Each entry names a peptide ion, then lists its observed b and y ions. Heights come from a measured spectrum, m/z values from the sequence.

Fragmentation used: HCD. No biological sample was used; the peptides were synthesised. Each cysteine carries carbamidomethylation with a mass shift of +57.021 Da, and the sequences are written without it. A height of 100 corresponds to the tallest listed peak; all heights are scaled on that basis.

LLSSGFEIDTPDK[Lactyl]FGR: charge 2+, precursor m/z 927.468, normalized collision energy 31
(175.119 21)(y1) (227.175 79)(b2)
(232.140 20)(y2) (314.207 12)(b3)
(379.209 23)(y3) (458.261 5)(b5)
(504.243 1)(y8²⁺) (560.785 1)(y9²⁺)
(579.325 37)(y4) (605.329 11)(b6)
(625.307 2)(y10²⁺) (694.352 6)(y5)
(734.372 10)(b7) (791.405 97)(y6)
(840.412 4)(b15²⁺) (847.456 2)(b8)
(870.926 1)(y15²⁺) (892.452 99)(y7)
(962.483 4)(b9) (1007.479 100)(y8)
(1063.531 4)(b10) (1120.563 59)(y9)
(1249.606 61)(y10) (1396.674 25)(y11)
(1453.696 19)(y12) (1540.728 12)(y13)
(1627.760 22)(y14) (1740.844 1)(y15)

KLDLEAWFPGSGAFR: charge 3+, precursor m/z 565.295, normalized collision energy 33
(175.119 11)(y1) (242.186 1)(b2)
(322.187 1)(y2) (346.180 45)(y7²⁺)
(357.213 3)(b3) (393.224 2)(y3)
(419.714 2)(y8²⁺) (428.732 1)(b7²⁺)
(450.246 7)(y4) (470.297 2)(b4)
(537.278 16)(y5) (594.299 45)(y6)
(599.340 6)(b5) (670.377 16)(b6)
(691.352 100)(y7) (838.421 6)(y8)
(856.456 25)(b7) (1003.525 7)(b8)

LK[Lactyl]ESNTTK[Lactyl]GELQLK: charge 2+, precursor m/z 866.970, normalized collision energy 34
(147.113 16)(y1) (260.197 22)(y2)
(314.207 78)(b2) (388.255 20)(y3)
(443.250 20)(b3) (501.340 28)(y4)
(687.404 41)(y6) (846.420 100)(b7)
(887.520 30)(y7) (988.567 29)(y8)
(1089.615 20)(y9) (1203.658 16)(y10)
(1290.690 39)(y11) (1419.733 60)(y12)

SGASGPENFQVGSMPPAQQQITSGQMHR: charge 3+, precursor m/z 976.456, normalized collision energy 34
(145.061 5)(b2) (175.119 10)(y1)
(216.098 4)(b3) (312.178 4)(y2)
(443.218 4)(y3) (628.298 9)(y5)
(715.330 14)(y6) (741.368 8)(y13²⁺)
(789.894 100)(y14²⁺) (816.378 36)(y7)
(929.462 19)(y8) (1057.521 17)(y9)
(1185.579 15)(y10) (1313.638 5)(y11)
(1384.675 6)(y12) (1481.728 14)(y13)
(1578.781 17)(y14)